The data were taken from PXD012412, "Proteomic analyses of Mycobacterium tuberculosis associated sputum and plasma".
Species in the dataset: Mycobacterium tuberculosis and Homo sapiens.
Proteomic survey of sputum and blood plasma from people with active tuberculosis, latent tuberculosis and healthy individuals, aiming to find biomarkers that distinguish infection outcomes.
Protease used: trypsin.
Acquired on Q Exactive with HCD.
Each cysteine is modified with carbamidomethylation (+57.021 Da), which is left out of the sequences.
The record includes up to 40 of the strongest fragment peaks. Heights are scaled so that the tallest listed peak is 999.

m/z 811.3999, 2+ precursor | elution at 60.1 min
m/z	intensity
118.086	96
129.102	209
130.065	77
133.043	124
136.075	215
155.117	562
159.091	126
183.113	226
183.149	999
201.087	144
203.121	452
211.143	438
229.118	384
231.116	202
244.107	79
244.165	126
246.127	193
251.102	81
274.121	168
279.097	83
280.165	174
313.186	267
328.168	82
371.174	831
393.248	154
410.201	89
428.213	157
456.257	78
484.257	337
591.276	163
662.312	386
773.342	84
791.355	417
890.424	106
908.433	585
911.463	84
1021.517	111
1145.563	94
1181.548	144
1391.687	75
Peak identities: {"118.09": "y_1", "133.04": "C(cam) immonium", "136.08": "Y immonium", "203.12": "a_2", "229.12": "y_2-H2O", "231.12": "b_2", "313.19": "int(PSK)", "328.17": "b_3", "371.17": "int(PIC)", "428.21": "int(PSKD)", "484.26": "int(PICL)", "591.28": "y_10++", "662.31": "int(PSKDYA)", "890.42": "y_8-H2O", "908.43": "y_8", "1021.52": "y_9", "1181.55": "y_10", "1391.69": "y_12"}
Ranked matches:
1) VMPICLPSKDYAEV (90%)
PTMs: only the fixed ones | Elemental formula: C72H116N16O22S2 | Calculated mass: 1620.7892 Da | Intensity explained: 50% | Organism: Homo sapiens | Order not fixed by the main ion series: V1-M2, P7-E13